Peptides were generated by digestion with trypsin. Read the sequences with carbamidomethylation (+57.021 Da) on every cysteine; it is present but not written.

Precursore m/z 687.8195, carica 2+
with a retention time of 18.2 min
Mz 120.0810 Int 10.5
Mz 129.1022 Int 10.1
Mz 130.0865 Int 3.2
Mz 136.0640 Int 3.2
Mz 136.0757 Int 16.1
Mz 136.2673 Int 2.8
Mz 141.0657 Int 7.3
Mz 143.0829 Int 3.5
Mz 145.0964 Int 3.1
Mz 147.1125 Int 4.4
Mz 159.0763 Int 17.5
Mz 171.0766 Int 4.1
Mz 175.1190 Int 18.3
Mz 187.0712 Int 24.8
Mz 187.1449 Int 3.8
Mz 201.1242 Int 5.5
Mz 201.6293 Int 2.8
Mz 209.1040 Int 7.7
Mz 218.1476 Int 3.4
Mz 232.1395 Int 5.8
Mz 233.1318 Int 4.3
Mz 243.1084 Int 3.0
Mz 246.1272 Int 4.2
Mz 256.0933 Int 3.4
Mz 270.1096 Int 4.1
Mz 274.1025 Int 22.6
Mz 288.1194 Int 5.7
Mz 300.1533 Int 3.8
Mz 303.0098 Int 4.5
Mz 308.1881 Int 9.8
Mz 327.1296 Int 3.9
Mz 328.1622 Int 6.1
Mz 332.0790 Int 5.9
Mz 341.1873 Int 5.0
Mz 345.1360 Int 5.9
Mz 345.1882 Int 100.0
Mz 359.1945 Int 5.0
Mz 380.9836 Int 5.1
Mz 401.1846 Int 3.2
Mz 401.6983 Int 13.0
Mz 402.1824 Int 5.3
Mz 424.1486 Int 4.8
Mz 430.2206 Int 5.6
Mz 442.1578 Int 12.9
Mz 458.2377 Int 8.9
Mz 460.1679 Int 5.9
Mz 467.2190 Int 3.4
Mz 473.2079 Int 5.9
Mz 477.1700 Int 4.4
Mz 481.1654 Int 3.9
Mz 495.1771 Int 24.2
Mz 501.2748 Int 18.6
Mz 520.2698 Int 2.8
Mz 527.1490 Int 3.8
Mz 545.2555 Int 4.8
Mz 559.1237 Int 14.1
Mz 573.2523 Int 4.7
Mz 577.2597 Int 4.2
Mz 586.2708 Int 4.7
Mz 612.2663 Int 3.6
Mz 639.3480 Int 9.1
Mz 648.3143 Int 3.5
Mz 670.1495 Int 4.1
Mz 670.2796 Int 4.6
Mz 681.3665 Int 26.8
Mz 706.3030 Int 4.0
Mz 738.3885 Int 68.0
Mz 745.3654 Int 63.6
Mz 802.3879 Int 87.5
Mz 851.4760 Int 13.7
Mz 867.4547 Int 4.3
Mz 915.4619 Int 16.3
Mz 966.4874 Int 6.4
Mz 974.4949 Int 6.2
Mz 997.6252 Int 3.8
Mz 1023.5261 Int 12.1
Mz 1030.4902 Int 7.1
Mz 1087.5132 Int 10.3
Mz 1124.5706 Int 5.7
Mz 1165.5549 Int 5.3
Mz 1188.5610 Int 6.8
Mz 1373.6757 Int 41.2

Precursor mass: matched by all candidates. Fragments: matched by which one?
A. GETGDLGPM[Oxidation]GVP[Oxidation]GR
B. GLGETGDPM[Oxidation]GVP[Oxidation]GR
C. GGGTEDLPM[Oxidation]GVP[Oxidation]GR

Selected: A, GETGDLGPM[Oxidation]GVP[Oxidation]GR. Matched b and y ion counts: 18 for A, 6 for B and 6 for C.

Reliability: very likely, 85%
Fragment ions:
| m/z | ion |
|---|---|
| 143.0829 | int. P[Oxidation]G-CO |
| 159.0763 | a_2 |
| 171.0766 | int. P[Oxidation]G |
| 175.1190 | y_1 |
| 187.0712 | b_2 |
| 232.1395 | y_2 |
| 256.0933 | int. TGD-H2O |
| 270.1096 | b_3-H2O |
| 274.1025 | int. TGD |
| 288.1194 | b_3 |
| 327.1296 | b_4-H2O |
| 328.1622 | y_3-NH3 |
| 345.1360 | b_4 |
| 345.1882 | y_3 |
| 401.1846 | int. PM[Oxidation]GV |
| 401.6983 | y_8++ |
| 442.1578 | b_5-H2O |
| 458.2377 | y_9++ |
| 460.1679 | b_5 |
| 501.2748 | y_5 |
| 545.2555 | a_6 |
| 573.2523 | b_6 |
| 586.2708 | y_12-NH3++ |
| 612.2663 | b_7-H2O |
| 648.3143 | y_6 |
| 681.3665 | y_7-CH4SO |
| 738.3885 | y_8-CH4SO |
| 745.3654 | y_7 |
| 802.3879 | y_8 |
| 851.4760 | y_9-CH4SO |
| 915.4619 | y_9 |
| 1023.5261 | y_11-CH4SO |
| 1030.4902 | y_10 |
| 1087.5132 | y_11 |
| 1124.5706 | y_12-CH4SO |
| 1188.5610 | y_12 |